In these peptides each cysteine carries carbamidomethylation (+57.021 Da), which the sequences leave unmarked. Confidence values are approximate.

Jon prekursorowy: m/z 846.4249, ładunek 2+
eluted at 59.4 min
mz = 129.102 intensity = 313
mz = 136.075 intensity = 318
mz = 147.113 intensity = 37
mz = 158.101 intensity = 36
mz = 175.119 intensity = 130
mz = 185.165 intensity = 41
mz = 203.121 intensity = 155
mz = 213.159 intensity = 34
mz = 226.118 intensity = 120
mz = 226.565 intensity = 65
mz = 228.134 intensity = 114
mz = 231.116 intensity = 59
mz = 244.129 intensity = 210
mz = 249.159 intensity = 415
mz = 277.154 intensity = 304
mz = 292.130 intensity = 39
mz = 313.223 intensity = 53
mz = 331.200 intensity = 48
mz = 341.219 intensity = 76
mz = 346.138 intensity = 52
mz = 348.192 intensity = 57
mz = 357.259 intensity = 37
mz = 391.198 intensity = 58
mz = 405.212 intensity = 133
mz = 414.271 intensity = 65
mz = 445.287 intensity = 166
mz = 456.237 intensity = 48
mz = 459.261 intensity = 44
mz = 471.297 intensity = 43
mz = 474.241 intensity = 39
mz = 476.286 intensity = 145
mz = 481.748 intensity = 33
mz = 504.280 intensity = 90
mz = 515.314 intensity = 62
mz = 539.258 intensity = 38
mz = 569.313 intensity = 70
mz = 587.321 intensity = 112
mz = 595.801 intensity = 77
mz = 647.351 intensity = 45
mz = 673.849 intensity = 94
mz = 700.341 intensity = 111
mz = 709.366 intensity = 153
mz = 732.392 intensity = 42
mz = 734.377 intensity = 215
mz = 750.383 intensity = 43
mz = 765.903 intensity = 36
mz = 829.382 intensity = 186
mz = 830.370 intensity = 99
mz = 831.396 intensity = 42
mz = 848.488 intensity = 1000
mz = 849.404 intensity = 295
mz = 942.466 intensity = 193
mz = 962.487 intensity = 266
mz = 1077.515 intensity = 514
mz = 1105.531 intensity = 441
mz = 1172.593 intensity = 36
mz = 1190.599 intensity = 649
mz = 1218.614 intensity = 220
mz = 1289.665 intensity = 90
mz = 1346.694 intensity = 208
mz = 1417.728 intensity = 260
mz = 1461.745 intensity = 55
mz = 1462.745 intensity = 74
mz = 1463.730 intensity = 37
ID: MVDKLYIEAQYYR
Certainty: confident, 99%
Mods: none; Elemental formula: C78H118N18O22S; Calculated monoisotopic mass: 1690.8389 Da; Matched intensity: 24%; Bonds covered: 7 of 12; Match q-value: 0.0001; Protein: Uncharacterized protein (Ferpe_2049, H9UF03); Position in protein: 142-154; Species: Fervidobacterium pennivorans; Residues the ladder does not order: M1-V2, D3-K4, A9-Y12
Annotated peaks:
175.119 y1
700.341 y5
829.382 y6
942.466 y7
1105.531 y8
1218.614 y9
1461.745 y11
231.116 b2
474.241 b4
587.321 b5
750.383 b6
569.313 b5-H2O
203.121 a2
136.075 imm Y
1462.745 y11 isotope

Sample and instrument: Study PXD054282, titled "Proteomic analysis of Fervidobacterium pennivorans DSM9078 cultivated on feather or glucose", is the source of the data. Material from Fervidobacterium pennivorans DSM 9078 was analysed. Sample conditions: strain: DSM 9078; genome: CP003260. The protein sample was treated with trypsin for digestion. Acquired on Orbitrap Exploris 480.